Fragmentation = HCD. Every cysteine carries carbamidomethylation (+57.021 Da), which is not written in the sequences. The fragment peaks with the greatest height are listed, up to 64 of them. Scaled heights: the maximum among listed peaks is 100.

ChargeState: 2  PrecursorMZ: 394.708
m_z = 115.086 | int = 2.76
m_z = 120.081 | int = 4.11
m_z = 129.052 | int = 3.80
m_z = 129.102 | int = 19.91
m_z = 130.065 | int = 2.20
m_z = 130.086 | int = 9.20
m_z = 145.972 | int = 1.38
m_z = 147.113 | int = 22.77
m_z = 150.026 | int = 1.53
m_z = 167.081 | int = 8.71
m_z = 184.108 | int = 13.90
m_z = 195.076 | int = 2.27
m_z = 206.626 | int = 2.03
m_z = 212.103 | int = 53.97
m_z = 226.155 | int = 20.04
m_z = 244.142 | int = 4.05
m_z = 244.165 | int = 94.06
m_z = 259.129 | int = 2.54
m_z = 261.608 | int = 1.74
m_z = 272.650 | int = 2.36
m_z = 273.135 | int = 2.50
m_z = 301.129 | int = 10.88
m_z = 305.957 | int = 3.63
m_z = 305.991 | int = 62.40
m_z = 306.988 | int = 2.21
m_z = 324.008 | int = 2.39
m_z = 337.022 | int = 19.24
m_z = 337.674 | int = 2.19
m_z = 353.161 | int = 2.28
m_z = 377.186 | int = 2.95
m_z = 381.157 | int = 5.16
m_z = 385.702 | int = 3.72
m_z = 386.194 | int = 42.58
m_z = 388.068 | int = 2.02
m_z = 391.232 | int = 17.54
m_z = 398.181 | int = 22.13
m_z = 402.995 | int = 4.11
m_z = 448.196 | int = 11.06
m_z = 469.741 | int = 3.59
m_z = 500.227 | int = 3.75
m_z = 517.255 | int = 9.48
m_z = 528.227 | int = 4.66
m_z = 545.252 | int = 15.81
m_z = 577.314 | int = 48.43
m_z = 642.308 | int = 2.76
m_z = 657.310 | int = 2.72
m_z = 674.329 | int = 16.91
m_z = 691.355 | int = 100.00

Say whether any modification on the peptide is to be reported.
Modifications to report: none.

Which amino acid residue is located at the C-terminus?
Lysine, i.e. K.

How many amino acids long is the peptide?
The peptide has 6 residues.

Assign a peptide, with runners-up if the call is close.
PNWFPK (near certain)

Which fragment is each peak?
120.081 → imm. F
129.102 → y1-H2O
130.086 → y1-NH3
147.113 → y1
184.108 → a2
195.076 → b2-NH3
212.103 → b2
226.155 → y2-H2O
244.165 → y2
273.135 → int NW-CO
301.129 → int NW
381.157 → b3-NH3
385.702 → precursor-H2O(2+)
386.194 → precursor-NH3(2+)
391.232 → y3
398.181 → b3
448.196 → int NWF
517.255 → a4
528.227 → b4-NH3
545.252 → b4
577.314 → y4
642.308 → b5
674.329 → y5-NH3
691.355 → y5

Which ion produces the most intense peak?
Ion: y5. m/z: 691.355. Corresponds to the last 5 residues (NWFPK), charge 1+.

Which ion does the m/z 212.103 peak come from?
Peak m/z 212.103 -> b2: the first 2 residues (PN), charge 1+.

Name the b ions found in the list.
b2, b3, b4 and b5.

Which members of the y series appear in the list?
y1, y2, y3, y4 and y5.